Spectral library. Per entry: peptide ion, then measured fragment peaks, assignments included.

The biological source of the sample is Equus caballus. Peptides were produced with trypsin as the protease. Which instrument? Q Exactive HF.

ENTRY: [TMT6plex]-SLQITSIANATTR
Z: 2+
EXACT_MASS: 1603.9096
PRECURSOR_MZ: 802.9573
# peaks
230.170 (I=999) (whole tag)
558.345 (I=612) (b3+)
175.119 (I=577) (y1+)
317.202 (I=541) (b1+)
1447.797 (I=457)
934.495 (I=385) (y9+)
430.286 (I=335) (b2+)
1175.638 (I=270) (y11+)
1047.579 (I=257) (y10+)
859.508 (I=255) (b6+)
671.430 (I=253) (b4+)
1446.803 (I=253)
1288.722 (I=216) (y12+)
213.216 (I=213)
1375.760 (I=200)
772.478 (I=176) (b5+)
780.950 (I=172)
402.291 (I=169) (a2+)
833.448 (I=145) (y8+)
793.959 (I=145) (parent-H2O++)
289.207 (I=144) (a1+)
841.499 (I=142) (b6-H2O+)
1043.630 (I=134) (b8+)
259.140 (I=134) (y2-NH3+)
633.332 (I=116) (y6+)
188.160 (I=116)
530.349 (I=113) (a3+)
158.092 (I=101) (y1-NH3+)
412.248 (I=98)
972.591 (I=91) (b7+)
421.252 (I=85)
643.434 (I=81) (a4+)
1430.788 (I=78)
173.150 (I=75)
186.087 (I=75) (int AN)
176.160 (I=74)
1157.680 (I=74) (b9+)
343.253 (I=73)
477.796 (I=70)
630.386 (I=70)
1429.774 (I=68)
360.188 (I=67) (y3-NH3+)
248.181 (I=67)
1432.786 (I=66)
276.167 (I=66) (y2+)
315.259 (I=64)
461.235 (I=64)
774.438 (I=62)
186.153 (I=62)
746.417 (I=62) (y7+)
745.413 (I=61)
377.737 (I=60)
545.268 (I=57) (y5-NH3+)
256.129 (I=56)
954.583 (I=56) (b7-H2O+)
112.087 (I=56) (Imm-R-NH3)
448.251 (I=56) (y4+)
116.071 (I=54)
431.225 (I=53) (y4-NH3+)
645.356 (I=53)
1158.617 (I=53) (y11-NH3+)
731.428 (I=52)
386.743 (I=51)
641.351 (I=51)
703.436 (I=51)
614.859 (I=51)
377.215 (I=51) (y3+)
447.313 (I=49)
1061.522 (I=49)
532.271 (I=49)
110.072 (I=48)
1327.677 (I=46)
299.192 (I=46)
1228.709 (I=42) (b10+)
229.167 (I=40)
412.276 (I=40) (b2-H2O+)
185.092 (I=39) (int TT-H2O)
175.156 (I=38)
242.149 (I=38) (int LQ)
657.369 (I=37)
203.103 (I=37) (int TT)
271.176 (I=37)
562.294 (I=36) (y5+)
201.123 (I=36) (int SI)
1084.540 (I=35)
955.010 (I=34)
944.598 (I=34) (a7+)
700.384 (I=34)
433.240 (I=34)
269.124 (I=33)
543.324 (I=33)
316.199 (I=33)
584.361 (I=32)
115.087 (I=31)
415.250 (I=31) (int ITSI)
890.467 (I=31)
872.461 (I=31)
1445.712 (I=31)
959.496 (I=31)
1357.749 (I=30)
Certainty: very high